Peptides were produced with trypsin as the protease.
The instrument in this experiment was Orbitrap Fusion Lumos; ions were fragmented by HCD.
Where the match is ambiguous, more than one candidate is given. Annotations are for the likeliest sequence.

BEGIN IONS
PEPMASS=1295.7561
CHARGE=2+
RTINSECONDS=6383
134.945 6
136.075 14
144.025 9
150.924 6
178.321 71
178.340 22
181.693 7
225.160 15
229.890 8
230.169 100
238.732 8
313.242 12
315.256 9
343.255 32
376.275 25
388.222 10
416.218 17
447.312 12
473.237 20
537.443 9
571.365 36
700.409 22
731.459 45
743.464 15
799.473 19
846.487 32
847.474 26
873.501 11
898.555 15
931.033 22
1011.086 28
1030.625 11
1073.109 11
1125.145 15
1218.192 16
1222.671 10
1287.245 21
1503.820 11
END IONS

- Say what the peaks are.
  230.17: intact tag; 315.26: a1; 343.26: b1; 376.28: y1; 447.31: y2; 571.37: b3; 700.41: b4; 731.46: y5; 799.47: b5; 846.49: y6; 1287.25: precursor-NH3 2+

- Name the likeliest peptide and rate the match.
  [+229.1629]-IIDEVVNK[+229.1629]FLDDLGNAK[+229.1629], probability 0.99

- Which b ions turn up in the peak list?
  b1, b3, b4 and b5.